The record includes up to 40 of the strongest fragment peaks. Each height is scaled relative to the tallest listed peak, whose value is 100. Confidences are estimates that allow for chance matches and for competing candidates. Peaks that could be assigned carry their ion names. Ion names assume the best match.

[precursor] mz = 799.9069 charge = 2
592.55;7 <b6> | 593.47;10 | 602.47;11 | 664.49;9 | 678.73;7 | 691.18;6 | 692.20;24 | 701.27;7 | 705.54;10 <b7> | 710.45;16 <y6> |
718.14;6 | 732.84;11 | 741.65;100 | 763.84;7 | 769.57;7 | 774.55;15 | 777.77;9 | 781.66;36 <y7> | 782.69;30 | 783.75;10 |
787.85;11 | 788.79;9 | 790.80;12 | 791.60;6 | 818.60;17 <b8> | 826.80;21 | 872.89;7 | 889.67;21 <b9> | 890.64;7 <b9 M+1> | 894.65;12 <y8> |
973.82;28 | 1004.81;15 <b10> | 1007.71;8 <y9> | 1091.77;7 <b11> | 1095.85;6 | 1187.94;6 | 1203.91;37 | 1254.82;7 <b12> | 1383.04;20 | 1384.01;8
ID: FAGSTQLLADSYQVV
Conf.: 99%
Mods: none
Matched intensity: 27%
Backbone bonds with an ion: 7 of 14
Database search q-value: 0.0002
Observed mass: 1597.799 Da
Residues whose order the peaks leave open: F1-Q6, Q13-V15

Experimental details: The sample analysed here came from Selaginella moellendorffii. The sample: run type: fraction series; material: green tissue; extract: native protein extract, size exclusion chromatography; fraction: SEC fraction 06. The digest was prepared with trypsin. Acquisition was done on Orbitrap Fusion Lumos. Fragments were measured at unit resolution, so match them within 0.5 m/z.